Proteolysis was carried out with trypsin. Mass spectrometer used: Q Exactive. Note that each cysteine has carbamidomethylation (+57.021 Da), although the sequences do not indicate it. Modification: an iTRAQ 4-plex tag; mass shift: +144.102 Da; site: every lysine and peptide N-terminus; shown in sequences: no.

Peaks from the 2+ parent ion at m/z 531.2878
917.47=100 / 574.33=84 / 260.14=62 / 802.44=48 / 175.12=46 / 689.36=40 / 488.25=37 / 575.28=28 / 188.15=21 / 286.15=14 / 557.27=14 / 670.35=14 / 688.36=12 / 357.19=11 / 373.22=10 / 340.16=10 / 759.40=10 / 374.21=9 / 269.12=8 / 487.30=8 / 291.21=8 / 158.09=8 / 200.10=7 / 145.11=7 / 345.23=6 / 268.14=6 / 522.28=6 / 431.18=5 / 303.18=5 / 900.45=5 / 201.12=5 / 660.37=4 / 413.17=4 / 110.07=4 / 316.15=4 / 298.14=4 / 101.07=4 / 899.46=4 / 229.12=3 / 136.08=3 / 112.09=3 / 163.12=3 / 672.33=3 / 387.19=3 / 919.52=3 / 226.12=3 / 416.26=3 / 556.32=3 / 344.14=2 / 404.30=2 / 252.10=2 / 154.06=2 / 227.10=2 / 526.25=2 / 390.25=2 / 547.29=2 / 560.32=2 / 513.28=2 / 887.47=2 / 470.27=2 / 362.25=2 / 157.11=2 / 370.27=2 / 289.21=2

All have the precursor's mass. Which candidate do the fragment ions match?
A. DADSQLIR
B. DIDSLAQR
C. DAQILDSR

B.

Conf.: very strong
Labelled peaks: Q immonium = 101.07 | R-NH3 immonium = 112.09 | intact tag = 145.11 | y1-H2O = 157.11 | y1-NH3 = 158.09 | y1 = 175.12 | int. AQ = 200.10 | int. SL = 201.12 | int. ID = 229.12 | b1 = 260.14 | y2-NH3 = 286.15 | int. IDS-H2O = 298.14 | y2 = 303.18 | int. IDS = 316.15 | a2 = 345.23 | y3-NH3 = 357.19 | b2 = 373.22 | y3 = 374.21 | int. DSLA = 387.19 | y4-NH3 = 470.27 | y4 = 487.30 | b3 = 488.25 | parent-H2O(2+) = 522.28 | a4 = 547.29 | y5-H2O = 556.32 | b4-H2O = 557.27 | y5 = 574.33 | b4 = 575.28 | a5 = 660.37 | b5-H2O = 670.35 | y6-NH3 = 672.33 | b5 = 688.36 | y6 = 689.36 | b6 = 759.40 | y7 = 802.44 | b7 = 887.47